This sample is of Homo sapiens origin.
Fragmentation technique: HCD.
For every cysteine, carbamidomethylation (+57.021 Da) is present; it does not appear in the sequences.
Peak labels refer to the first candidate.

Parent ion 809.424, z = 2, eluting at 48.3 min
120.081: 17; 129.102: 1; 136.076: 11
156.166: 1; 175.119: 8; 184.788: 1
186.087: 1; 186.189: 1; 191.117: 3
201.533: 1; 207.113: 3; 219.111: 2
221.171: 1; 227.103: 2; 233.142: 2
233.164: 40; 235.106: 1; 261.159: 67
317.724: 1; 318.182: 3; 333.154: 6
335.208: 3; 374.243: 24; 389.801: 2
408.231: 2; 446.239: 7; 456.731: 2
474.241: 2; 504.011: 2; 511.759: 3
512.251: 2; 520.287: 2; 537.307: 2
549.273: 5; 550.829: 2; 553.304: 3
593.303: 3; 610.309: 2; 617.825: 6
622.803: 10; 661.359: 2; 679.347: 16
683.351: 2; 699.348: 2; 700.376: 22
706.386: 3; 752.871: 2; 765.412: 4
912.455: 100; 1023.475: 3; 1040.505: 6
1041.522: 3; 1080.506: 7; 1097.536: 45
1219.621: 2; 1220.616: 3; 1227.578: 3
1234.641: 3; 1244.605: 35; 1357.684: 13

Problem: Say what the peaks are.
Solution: 175.119 = y1 +R, 553.304 = y4 +SYK, 700.376 = y5 +F, 912.455 = y7 +PD, 456.731 = y7^2, 1040.505 = y8 +Q, 1097.536 = y9 +G, 549.273 = y9^2, 1244.605 = y10 +F, 622.803 = y10^2, 1357.684 = y11 +L, 679.347 = y11^2, 261.159 = b2 +LF, 374.243 = b3 +L, 706.386 = b6 +FGQ, 683.351 = y5-17, 511.759 = y8-18^2, 512.251 = y8-17^2, 1080.506 = y9-17, 1227.578 = y10-17, 233.164 = a2, 186.087 = int(GQ), 207.113 = int(FS-28), 235.106 = int(FS), 318.182 = int(LFG), 333.154 = int(FGQ), 408.231 = int(FLF), 446.239 = int(LFGQ), 120.081 = imm. F, 136.076 = imm. Y

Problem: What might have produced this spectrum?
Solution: {"LFLFGQPDFSYKR": 0.99}

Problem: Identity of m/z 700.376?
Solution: m/z 700.376: y5, the last 5 residues (FSYKR), charge 1+.